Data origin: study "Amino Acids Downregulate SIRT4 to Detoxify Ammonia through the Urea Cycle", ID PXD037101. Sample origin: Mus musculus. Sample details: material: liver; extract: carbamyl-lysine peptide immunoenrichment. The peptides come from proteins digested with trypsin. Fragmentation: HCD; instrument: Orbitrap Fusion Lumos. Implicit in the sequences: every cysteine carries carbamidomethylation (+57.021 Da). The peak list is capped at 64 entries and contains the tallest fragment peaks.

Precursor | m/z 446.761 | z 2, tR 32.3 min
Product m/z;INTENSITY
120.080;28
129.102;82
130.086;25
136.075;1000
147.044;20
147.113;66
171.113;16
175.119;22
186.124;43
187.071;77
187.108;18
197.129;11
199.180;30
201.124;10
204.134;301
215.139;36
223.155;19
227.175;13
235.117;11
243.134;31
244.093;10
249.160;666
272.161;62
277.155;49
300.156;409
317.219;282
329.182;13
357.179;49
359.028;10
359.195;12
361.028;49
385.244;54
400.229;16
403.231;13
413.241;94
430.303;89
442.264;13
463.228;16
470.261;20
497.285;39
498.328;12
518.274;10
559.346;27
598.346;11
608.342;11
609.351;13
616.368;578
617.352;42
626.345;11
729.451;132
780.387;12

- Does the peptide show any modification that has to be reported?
  No, nothing to report.

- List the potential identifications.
  1. YIGEIIGK - confident, 99%

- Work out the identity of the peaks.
  136.075 [immonium Y], 249.160 [a2], 616.368 [y6], 300.156 [int IGE], 204.134 [y2], 317.219 [y3], 729.451 [y7], 413.241 [int IGEI], 430.303 [y4], 129.102 [y1-H2O], 187.071 [int GE], 147.113 [y1], 277.155 [b2], 186.124 [y2-H2O], 215.139 [int EI-CO], 243.134 [int EI], 199.180 [int II-CO], 559.346 [y5], 130.086 [y1-NH3], 187.108 [y2-NH3], 171.113 [int IG], 227.175 [int II]